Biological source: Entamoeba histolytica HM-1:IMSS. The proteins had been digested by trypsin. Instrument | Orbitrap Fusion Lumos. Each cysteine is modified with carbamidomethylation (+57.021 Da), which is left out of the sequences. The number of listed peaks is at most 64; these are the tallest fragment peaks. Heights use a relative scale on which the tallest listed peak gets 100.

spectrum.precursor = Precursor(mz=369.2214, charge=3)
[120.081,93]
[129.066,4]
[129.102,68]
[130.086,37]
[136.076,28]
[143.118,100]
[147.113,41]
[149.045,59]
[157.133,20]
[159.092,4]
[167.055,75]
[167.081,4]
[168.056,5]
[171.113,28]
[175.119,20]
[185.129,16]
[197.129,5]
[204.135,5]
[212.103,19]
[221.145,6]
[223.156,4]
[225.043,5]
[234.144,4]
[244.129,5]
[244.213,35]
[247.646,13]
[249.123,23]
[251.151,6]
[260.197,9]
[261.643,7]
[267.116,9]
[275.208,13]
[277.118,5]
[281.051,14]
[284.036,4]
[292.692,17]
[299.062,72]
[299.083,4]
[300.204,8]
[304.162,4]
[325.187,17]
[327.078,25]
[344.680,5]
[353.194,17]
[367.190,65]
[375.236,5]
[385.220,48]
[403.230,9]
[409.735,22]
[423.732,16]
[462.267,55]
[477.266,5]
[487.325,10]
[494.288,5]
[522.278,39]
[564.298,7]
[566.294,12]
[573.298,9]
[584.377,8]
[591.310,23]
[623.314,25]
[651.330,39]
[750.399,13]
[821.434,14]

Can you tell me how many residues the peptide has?
Residue count: 9.

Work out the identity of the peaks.
147.113 y1 +K
260.197 y2 +I
487.325 y4 +NI
584.377 y5 +P
292.692 y5^2+
385.220 b3 +RLD
522.278 b4 +H
261.643 b4^2+
367.190 b6^2+ +PN
423.732 b7^2+ +I
129.102 y1-H2O
130.086 y1-NH3
325.187 int. PNI

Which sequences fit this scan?
1. RLDHPNIIK (prob. 99%)

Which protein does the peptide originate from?
non-specific serine/threonine protein kinase (EHI_011510, C4M9I7), residues 179 to 187.

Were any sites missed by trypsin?
Yes, 1; the enzyme did not cut after R1.

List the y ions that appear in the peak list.
y1, y2, y4 and y5.